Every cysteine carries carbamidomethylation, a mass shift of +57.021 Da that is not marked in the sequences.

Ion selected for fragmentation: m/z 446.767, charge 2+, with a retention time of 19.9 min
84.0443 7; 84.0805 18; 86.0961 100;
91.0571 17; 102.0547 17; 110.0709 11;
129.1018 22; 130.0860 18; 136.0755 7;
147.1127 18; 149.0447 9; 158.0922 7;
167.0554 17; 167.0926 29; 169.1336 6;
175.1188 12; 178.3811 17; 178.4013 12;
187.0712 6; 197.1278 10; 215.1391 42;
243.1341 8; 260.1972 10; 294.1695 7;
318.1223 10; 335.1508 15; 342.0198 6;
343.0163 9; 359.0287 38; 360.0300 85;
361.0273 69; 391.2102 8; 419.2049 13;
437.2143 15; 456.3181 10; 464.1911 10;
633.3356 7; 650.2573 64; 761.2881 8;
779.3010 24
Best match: unidentified
Precursor neutral mass: 891.519 Da

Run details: The sample was sourced from Homo sapiens. The sample: material: facial skin (microdermabrasion sample). The protease here was trypsin. The instrument in this experiment was Orbitrap Fusion Lumos; ions were fragmented by HCD.